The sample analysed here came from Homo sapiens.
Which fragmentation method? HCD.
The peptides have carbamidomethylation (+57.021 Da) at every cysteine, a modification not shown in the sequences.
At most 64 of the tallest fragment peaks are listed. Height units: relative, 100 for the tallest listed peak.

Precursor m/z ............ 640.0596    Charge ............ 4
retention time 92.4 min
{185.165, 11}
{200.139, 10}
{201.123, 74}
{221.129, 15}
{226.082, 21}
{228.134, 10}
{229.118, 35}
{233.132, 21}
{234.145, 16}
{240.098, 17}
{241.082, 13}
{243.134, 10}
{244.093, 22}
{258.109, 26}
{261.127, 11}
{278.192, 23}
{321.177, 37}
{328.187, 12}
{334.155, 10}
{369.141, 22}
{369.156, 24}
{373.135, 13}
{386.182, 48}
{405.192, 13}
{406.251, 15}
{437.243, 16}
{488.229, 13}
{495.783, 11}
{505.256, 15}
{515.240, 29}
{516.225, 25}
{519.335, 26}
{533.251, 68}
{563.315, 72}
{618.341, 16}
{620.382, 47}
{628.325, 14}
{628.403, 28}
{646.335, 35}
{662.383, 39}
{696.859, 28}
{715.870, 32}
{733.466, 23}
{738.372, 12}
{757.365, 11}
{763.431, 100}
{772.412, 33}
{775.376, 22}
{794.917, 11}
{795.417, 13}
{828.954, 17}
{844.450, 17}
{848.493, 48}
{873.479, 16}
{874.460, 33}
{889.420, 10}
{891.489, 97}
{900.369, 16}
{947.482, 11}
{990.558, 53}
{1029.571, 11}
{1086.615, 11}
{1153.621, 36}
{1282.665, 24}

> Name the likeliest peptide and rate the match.
QAWFIENEEQEYVQTVKSSKGG
Confidence in the match: very strong, 99%

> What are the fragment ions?
* 200.139 = internal VQ-CO
* 201.123 = internal TV
* 226.082 = internal EN-H2O
* 228.134 = internal VQ
* 240.098 = internal EQ-H2O
* 243.134 = internal IE
* 244.093 = internal EN
* 258.109 = internal EQ
* 334.155 = internal WF
* 369.156 = b3-NH3
* 373.135 = internal ENE
* 386.182 = b3
* 405.192 = internal AWF
* 437.243 = y9-H2O 2+
* 495.783 = y10 2+
* 505.256 = a4
* 515.240 = b4-H2O
* 516.225 = b4-NH3
* 533.251 = b4
* 563.315 = y6
* 618.341 = a5
* 628.325 = b5-H2O
* 646.335 = b5
* 662.383 = y7
* 696.859 = y13-H2O 2+
* 757.365 = b6-H2O
* 763.431 = y8
* 775.376 = b6
* 873.479 = y9-H2O
* 874.460 = y9-NH3
* 889.420 = b7
* 891.489 = y9
* 990.558 = y10
* 1153.621 = y11
* 1282.665 = y12

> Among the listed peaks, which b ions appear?
b3, b4, b5, b6 and b7.

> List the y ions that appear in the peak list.
y6, y7, y8, y9, y10, y11 and y12.

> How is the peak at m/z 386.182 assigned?
Ion: b3. m/z: 386.182. Corresponds to the first 3 residues (QAW), charge 1+.

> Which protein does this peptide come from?
Annexin A1 (ANXA1, P04083), residues 10 to 31.